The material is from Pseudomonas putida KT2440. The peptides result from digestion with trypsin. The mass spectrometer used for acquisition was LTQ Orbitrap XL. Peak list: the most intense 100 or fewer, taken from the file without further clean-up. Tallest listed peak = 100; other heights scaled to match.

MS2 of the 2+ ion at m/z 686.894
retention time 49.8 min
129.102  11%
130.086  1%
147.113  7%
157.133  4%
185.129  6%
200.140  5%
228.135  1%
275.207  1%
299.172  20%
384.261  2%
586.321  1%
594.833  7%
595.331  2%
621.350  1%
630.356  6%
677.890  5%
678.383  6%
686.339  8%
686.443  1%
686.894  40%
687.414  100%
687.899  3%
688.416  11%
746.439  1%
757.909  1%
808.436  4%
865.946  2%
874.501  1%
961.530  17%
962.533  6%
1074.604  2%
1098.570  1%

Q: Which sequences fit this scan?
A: LANLSQDDKLKK [0.99]

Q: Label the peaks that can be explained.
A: 129.10 y1-H2O | 130.09 y1-NH3 | 147.11 y1 | 157.13 a2 | 185.13 b2 | 200.14 internal-NL-CO | 228.14 internal-NL | 275.21 y2 | 299.17 b3 | 586.32 y10-NH3++ | 594.83 y10++ | 595.33 y10++ M+1 | 621.35 y11-H2O++ | 630.36 y11++ | 677.89 precursor-H2O++ | 678.38 precursor-NH3++ | 686.89 precursor++ | 746.44 y6 | 874.50 y7 | 961.53 y8 | 962.53 y8 M+1 | 1074.60 y9 | 1098.57 b10

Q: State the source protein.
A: Transcriptional regulator MvaT, P16 subunit (PP_1366, Q88N50), residues 21 to 32.

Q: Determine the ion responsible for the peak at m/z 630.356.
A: What appears at m/z 630.356 is y11++, namely the last 11 residues (ANLSQDDKLKK), charge 2+.

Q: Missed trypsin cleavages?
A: 2 altogether: after K9 and K11.